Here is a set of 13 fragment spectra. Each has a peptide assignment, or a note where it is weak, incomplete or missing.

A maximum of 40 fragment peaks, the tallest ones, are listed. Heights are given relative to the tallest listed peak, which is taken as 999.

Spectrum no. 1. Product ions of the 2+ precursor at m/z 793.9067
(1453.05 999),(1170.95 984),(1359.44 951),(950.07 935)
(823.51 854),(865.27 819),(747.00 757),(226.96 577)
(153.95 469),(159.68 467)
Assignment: SADDFIDKHIAELI
Conf.: about even
Alternatives: none in contention
Peak assignments: y_7 823.51

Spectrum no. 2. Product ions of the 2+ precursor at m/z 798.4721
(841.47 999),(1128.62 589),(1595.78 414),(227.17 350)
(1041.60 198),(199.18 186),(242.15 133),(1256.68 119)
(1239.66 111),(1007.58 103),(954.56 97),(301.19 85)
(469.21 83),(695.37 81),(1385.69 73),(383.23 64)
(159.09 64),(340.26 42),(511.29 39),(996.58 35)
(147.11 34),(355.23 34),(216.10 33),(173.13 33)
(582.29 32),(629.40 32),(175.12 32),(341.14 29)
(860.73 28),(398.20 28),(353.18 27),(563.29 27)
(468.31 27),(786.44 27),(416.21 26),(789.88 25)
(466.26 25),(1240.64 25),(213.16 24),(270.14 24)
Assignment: LLLQSSIPDQQLLK
Conf.: almost certain
Alternatives: none in contention
Peak assignments: y_1 147.11, a_2 199.18, internal QS 216.10, b_2 227.17, internal LQ 242.15, b_3 340.26, internal PDQ 341.14, internal LLQ 355.23, internal LQSS 416.21, b_4 468.31, internal PDQQ 469.21, internal PDQQL 582.29, y_5 629.40, internal PDQQLL 695.37, y_7 841.47, y_8 954.56, y_9 1041.60, y_10 1128.62, y_11-NH3 1239.66, y_11 1256.68

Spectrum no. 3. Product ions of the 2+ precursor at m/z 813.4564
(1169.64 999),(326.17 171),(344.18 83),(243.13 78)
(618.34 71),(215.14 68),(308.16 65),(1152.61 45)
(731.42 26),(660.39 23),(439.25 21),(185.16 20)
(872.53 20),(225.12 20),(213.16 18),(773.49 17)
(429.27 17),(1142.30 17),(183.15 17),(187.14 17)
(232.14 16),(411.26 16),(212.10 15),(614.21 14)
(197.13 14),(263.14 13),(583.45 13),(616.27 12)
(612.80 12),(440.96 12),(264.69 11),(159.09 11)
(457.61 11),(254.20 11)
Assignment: ELTIPNNLIGCIIGR
Conf.: highly likely
Alternatives: none in contention
Peak assignments: internal PN 212.10, a_2 215.14, b_2-H2O 225.12, y_2 232.14, b_2 243.13, b_3-H2O 326.17, b_3 344.18, b_4-H2O 439.25, y_6 618.34, y_7 731.42, y_11-NH3 1152.61, y_11 1169.64

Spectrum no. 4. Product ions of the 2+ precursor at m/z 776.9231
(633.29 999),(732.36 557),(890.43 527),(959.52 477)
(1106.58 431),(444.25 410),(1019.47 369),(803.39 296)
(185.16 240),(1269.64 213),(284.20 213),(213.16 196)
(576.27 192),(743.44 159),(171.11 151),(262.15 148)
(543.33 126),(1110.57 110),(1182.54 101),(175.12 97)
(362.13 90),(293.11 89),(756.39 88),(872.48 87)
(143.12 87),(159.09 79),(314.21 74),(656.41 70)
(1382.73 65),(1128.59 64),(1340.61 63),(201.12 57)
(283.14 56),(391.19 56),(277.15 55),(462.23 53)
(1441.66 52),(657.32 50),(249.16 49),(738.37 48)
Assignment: AVLYFSESLVPTAR
Conf.: almost certain
Alternatives: none in contention
Peak assignments: a_2 143.12, b_2 171.11, y_1 175.12, b_3 284.20, y_4 444.25, y_5 543.33, y_6 656.41, y_7 743.44, y_8 872.48, y_9 959.52, y_10 1106.58, y_11 1269.64, y_12 1382.73

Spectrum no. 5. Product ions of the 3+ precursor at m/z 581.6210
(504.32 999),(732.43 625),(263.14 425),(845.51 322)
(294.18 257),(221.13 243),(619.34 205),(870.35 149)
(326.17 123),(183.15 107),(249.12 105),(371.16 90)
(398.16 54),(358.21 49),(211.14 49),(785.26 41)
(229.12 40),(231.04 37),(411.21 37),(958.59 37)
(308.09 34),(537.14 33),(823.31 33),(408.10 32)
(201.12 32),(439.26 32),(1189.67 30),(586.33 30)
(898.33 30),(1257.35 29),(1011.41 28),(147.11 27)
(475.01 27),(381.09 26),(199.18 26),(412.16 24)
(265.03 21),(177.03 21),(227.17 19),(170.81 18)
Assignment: TFC(gsh)QLILDPIFK
Conf.: highly likely
Alternatives: none in contention
Peak assignments: y_1 147.11, internal PI-CO 183.15, internal LI-CO 199.18, internal LD-CO 201.12, internal PI 211.14, a_2 221.13, internal LI 227.17, internal LD 229.12, b_2 249.12, y_2 294.18, internal LDP 326.17, internal PIF 358.21, internal ILDP 439.26, y_4 504.32, y_5 619.34, y_6 732.43, b_4 785.26, y_7 845.51, a_5 870.35, b_5 898.33, y_8 958.59, b_6 1011.41

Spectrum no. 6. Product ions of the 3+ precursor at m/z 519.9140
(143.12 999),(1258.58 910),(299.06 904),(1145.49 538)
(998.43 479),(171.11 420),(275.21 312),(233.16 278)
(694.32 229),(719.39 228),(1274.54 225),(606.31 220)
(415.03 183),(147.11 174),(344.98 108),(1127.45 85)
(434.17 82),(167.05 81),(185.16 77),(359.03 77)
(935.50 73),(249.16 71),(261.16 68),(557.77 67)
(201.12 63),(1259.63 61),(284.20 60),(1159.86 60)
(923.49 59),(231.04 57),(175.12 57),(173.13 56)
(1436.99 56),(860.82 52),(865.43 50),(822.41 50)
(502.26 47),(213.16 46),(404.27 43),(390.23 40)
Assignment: AVLFC(gsh)LSEDKK
Conf.: highly likely
Alternatives: none in contention
Peak assignments: a_2 143.12, y_1 147.11, b_2 171.11, y_2 275.21, b_3 284.20, y_3 390.23, y_5 606.31, y_9²⁺ 694.32, y_6 719.39, y_7 1127.45, y_8 1274.54

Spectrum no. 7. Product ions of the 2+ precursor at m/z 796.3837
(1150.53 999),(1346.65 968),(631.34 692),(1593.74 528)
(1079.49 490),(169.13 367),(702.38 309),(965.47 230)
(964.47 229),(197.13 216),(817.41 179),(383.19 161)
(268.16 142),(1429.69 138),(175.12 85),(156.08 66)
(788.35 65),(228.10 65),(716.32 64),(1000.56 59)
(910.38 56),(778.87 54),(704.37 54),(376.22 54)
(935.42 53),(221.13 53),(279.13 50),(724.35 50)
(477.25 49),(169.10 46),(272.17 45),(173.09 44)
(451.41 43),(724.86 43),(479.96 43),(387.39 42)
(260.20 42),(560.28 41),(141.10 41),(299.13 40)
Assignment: GSTPVADFDAPGTTQK
Conf.: almost certain
Alternatives: none in contention
Peak assignments: internal AP-CO 141.10, internal AP 169.10, internal PV-CO 169.13, internal PV 197.13, b_3-H2O 228.10, internal PVA 268.16, y_3 376.22, internal PVAD 383.19, y_6 631.34, y_7 702.38, y_14²⁺ 724.35, y_8 817.41, y_9 964.47, y_9 isotope 965.47, y_10 1079.49, y_11 1150.53, y_13 1346.65, y_14-H2O 1429.69

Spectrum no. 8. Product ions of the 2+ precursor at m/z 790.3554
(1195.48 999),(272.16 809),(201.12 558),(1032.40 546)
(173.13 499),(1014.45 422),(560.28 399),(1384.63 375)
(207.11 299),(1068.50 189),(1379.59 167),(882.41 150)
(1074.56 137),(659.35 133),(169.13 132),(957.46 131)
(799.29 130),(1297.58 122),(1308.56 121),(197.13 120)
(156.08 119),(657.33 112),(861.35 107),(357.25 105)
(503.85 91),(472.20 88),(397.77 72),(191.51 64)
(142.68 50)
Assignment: TVAIYSEQDTGQMH
Conf.: highly likely
Alternatives: none in contention
Peak assignments: y_1 156.08, a_2 173.13, b_2 201.12, b_3 272.16, y_4 472.20, y_7-NH3 799.29, y_9 1032.40, y_10 1195.48, y_11 1308.56, y_12 1379.59

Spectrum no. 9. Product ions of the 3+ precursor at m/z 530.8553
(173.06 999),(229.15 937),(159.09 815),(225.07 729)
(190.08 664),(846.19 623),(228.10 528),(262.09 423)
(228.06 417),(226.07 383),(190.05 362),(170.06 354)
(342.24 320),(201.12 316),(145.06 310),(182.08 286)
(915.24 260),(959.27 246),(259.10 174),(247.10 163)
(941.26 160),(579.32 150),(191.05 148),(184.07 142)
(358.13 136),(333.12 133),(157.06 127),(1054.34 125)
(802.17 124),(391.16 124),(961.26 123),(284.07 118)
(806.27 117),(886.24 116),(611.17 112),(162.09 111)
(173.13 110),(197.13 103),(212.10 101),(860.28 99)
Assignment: NYTEESASEDSEDD
Conf.: about even
Alternatives: none in contention
Peak assignments: -

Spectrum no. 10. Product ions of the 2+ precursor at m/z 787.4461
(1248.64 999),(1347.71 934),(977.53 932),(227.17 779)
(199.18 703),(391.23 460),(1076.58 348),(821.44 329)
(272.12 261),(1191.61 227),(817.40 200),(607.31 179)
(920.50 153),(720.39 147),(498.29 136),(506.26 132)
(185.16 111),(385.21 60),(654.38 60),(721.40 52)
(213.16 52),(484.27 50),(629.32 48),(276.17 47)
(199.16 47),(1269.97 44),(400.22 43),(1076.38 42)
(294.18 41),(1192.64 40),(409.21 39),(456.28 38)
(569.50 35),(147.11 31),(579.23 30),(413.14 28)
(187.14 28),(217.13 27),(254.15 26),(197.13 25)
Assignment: ILVGDVGVTITDPFK
Conf.: almost certain
Alternatives: none in contention
Peak assignments: y_1 147.11, internal LV-CO 185.16, a_2 199.18, internal LV 213.16, b_2 227.17, internal VGD 272.12, y_2-H2O 276.17, y_2 294.18, internal LVGD 385.21, y_3 391.23, b_5 498.29, y_4 506.26, y_5 607.31, b_7 654.38, y_6 720.39, y_7 821.44, y_8 920.50, y_9 977.53, y_10 1076.58, y_11 1191.61, y_12 1248.64, y_13 1347.71

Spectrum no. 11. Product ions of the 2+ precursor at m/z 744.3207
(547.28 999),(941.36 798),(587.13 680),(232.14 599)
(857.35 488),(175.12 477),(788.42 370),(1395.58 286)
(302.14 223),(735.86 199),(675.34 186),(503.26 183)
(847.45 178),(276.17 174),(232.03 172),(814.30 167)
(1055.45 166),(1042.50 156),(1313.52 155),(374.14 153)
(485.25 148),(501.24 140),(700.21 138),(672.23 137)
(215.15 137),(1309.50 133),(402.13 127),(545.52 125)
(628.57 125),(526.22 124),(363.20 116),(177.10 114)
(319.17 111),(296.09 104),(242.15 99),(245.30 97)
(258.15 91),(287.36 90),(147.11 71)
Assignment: GFVDDIIQPSSTR with an iron(III) ion in place of three protons (+52.911 Da); the site is not settled
Conf.: highly likely
Alternatives: none in contention
Peak assignments: y_1 175.12, a_2 177.10, internal IQ 242.15, y_2-H2O 258.15, y_2 276.17, y_3 363.20, y_5 547.28, b_5 587.13, y_6 675.34, b_6 700.21, y_7 788.42, b_8 941.36, b_12 1313.52

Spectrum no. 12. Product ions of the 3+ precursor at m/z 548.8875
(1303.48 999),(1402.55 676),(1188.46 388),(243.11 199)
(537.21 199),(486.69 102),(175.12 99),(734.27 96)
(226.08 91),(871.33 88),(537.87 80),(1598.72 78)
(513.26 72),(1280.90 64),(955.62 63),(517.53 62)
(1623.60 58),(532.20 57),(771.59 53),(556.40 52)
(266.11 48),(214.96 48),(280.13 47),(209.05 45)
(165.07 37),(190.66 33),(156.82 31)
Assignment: NQVDSETHC(cys)HAER
Conf.: highly likely
Alternatives: none in contention
Peak assignments: y_1 175.12, b_2-NH3 226.08, b_2 243.11, y_7²⁺ 486.69, y_5 734.27, y_6 871.33, y_9 1188.46, y_10 1303.48, y_11 1402.55

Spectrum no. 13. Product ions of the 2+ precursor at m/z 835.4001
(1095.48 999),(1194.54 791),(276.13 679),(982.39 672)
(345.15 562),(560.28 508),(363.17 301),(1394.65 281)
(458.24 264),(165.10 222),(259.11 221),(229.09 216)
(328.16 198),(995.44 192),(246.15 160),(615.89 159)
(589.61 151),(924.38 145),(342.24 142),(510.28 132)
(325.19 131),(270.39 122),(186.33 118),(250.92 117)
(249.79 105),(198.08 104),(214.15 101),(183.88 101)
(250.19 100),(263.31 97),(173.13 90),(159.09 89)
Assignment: FQSIVIGC(cys)ALEDQK
Conf.: less likely
Alternatives: none in contention
Peak assignments: b_2-NH3 259.11, b_2 276.13, b_3-H2O 345.15, b_3 363.17, b_4-H2O 458.24, y_8 982.39, y_9 1095.48, y_10 1194.54, y_12 1394.65

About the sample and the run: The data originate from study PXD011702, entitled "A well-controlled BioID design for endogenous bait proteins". Species: Homo sapiens. The study develops a BioID proximity-labelling design for endogenous p53 in which a T2A-BirA* module is knocked into the TP53 locus and a base editor converts T2A cleavage into a p53-BirA* fusion, giving isogenic control and bait populations. Endogenous-design samples are compared with forced overexpression of p53-BirA* and parental controls by label-free quantification after doxorubicin treatment, in biological triplicate. Proteolysis was carried out with trypsin. Data acquired on Q Exactive. Processing: isotope clusters collapsed and converted to charge 1; other peaks left as measured.